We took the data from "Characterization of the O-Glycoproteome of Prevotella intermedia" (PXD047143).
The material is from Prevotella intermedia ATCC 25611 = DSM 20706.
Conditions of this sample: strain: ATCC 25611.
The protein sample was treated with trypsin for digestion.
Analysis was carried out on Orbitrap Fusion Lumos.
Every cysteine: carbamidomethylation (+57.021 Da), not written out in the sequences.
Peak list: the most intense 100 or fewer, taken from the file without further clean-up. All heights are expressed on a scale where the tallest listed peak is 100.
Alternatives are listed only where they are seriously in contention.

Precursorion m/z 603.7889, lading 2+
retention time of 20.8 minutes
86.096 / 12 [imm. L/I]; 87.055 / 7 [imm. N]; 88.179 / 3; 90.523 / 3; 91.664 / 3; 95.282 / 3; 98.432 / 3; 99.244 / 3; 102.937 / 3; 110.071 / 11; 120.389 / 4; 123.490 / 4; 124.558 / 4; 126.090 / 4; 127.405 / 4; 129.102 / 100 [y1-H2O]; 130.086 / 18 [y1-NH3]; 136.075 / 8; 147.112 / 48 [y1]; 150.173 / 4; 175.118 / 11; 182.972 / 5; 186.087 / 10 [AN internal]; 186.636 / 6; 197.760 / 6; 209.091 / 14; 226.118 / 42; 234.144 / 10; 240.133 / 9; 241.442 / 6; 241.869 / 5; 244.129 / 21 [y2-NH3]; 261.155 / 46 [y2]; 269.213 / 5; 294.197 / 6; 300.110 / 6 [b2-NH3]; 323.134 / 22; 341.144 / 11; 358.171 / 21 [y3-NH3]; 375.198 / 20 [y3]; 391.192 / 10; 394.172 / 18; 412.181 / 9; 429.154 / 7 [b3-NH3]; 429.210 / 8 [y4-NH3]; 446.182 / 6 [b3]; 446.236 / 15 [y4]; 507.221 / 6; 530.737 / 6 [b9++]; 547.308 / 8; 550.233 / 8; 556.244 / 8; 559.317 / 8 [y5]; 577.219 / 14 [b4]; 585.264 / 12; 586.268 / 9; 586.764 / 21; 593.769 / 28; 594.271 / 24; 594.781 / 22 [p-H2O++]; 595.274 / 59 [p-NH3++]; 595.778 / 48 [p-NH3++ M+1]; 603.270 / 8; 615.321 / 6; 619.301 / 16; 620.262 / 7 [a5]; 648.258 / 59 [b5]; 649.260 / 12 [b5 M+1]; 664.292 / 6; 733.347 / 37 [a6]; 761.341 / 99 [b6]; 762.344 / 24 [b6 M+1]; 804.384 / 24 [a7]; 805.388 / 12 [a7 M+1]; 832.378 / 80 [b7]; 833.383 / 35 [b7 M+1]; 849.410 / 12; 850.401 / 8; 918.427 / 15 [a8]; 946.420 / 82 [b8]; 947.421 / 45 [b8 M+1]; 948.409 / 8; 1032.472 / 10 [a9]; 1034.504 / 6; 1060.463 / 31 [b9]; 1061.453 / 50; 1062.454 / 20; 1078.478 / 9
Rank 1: CREMALANNK
Confidence in the match: near certain
Formula: C47H83N17O16S2
Monoisotopic mass: 1205.5645 Da
Mass error: -1.0 ppm
Bonds covered: 7 of 9
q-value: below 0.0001
Measured neutral mass: 1205.563 Da